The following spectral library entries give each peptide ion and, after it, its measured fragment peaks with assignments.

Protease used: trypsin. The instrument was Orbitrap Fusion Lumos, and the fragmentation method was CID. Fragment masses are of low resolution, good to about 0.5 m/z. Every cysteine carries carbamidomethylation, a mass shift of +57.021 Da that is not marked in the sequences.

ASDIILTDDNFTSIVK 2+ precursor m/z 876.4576
<pre>
1384.32 <6>
1365.74 <12> <y12>
1253.52 <17>
1252.76 <28> <y11>
1248.76 <7>
1235.78 <6> <y11-17>
1233.81 <6>
1201.96 <6>
1188.52 <9> <b11-17>
1177.31 <6>
1145.79 <7>
1140.61 <22> <y10+i>
1139.48 <42> <y10>
1131.73 <9>
1121.42 <11>
1112.75 <7>
1102.57 <6>
1094.00 <8>
1088.10 <6>
1038.50 <33> <y9>
1015.83 <6>
979.45 <7>
923.40 <12> <y8>
912.78 <9>
905.50 <14> <y8-18>
868.13 <9>
867.36 <34> <precursor-18^2>
861.38 <13>
859.39 <8>
858.76 <66>
857.85 <100>
856.46 <12>
854.51 <6>
853.80 <7>
852.01 <7>
851.15 <6>
850.06 <6>
849.37 <18>
848.11 <12>
846.06 <35>
845.12 <20>
844.09 <11>
843.21 <9>
841.18 <12> <y15^2>
840.46 <17>
839.63 <18>
838.37 <11>
837.67 <10>
836.51 <21>
835.57 <16>
833.53 <8>
831.43 <26>
830.32 <8>
828.65 <13>
826.17 <18>
823.21 <12>
821.65 <20>
820.43 <6>
819.29 <23>
818.28 <9>
817.29 <11>
815.49 <11>
813.24 <11>
812.35 <7>
807.99 <12>
797.72 <8>
794.58 <6>
790.72 <7>
782.89 <12>
781.04 <11>
779.49 <8>
778.62 <29>
777.41 <6>
773.64 <17>
767.82 <14>
762.23 <9>
760.98 <7>
760.09 <8>
752.20 <16>
733.80 <6>
731.19 <7>
723.74 <7>
719.18 <7>
717.86 <7>
714.30 <8> <b7>
699.92 <13>
694.29 <7> <y6>
690.48 <14>
665.21 <11>
640.44 <9>
633.74 <8>
613.44 <15> <b6>
583.12 <7>
557.37 <6>
500.26 <8> <b5>
482.14 <9>
472.42 <7> <a5>
430.66 <6>
387.19 <13> <b4>
359.28 <8> <y3>
</pre>
Probability: 0.99